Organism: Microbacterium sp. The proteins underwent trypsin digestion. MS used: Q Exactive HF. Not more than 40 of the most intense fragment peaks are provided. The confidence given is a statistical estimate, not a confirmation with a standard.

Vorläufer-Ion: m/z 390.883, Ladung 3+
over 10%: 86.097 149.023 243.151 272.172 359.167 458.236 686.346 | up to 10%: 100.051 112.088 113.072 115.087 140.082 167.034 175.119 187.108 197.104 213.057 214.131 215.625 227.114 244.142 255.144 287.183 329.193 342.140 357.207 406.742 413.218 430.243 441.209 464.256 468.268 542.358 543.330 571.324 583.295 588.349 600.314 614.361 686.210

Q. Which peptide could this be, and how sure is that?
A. SRDVIDGRPR (secure)

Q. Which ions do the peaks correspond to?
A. 86.097 immonium L/I; 112.088 immonium R-17; 175.119 y1; 214.131 int GR; 227.114 b2-17; 243.151 y4^2; 244.142 b2; 255.144 y2-17; 272.172 y2; 342.140 b3-17; 357.207 y6^2; 359.167 b3; 406.742 y7^2; 430.243 a4; 441.209 b4-17; 458.236 b4; 464.256 y8^2; 468.268 y4-17; 571.324 b5; 583.295 y5-17; 600.314 y5; 686.346 b6

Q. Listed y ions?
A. y1, y2, y4, y5, y6, y7 and y8.

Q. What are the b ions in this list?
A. b2, b3, b4, b5 and b6.

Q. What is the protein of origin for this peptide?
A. Small ribosomal subunit protein uS14 (rpsN, A0A147F112, Microbacterium testaceum), residues 62 to 71 (other genes whose proteins hold it: 1).

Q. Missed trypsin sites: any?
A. The number of missed sites is 1: after R2.